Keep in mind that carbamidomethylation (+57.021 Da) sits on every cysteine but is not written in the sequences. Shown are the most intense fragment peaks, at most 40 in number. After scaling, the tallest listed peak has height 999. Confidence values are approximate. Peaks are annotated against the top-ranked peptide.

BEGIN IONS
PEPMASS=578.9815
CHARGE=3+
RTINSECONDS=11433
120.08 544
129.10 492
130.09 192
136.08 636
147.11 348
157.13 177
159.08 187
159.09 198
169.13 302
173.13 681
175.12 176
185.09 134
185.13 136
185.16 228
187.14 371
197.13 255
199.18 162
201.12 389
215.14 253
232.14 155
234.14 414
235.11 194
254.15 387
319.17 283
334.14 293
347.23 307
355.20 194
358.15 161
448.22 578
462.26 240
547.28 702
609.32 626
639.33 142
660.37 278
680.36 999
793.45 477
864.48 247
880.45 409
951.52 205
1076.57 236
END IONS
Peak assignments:
147.11 y1
234.14 y2
347.23 y3
462.26 y4
609.32 y5
680.36 y6
793.45 y7
864.48 y8
951.52 y9
159.08 b2
129.10 y1-18
130.09 y1-17
254.15 b3-18
355.20 b4-18
157.13 internal AL-28
173.13 internal SL-28
185.09 internal PS
185.13 internal AL
187.14 internal LT-28
197.13 internal LT-18
201.12 internal SL
215.14 internal LT
334.14 internal AFD
120.08 Imm-F
Assignment: ASLTLSGGPSALAFDLSK - 99%
Modifications: none | Intensity explained: 64% | Protein: Protein PAXX (PAXX, Q9BUH6) | Location: 94-111 | Species: Homo sapiens

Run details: This sample is of Homo sapiens origin. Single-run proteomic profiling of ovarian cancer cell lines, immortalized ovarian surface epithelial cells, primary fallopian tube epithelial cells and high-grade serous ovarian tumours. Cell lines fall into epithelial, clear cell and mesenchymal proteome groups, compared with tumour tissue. Conditions of this sample: material: cell line; strain: OVCAR5. Cleaved with trypsin. Fragmentation | HCD.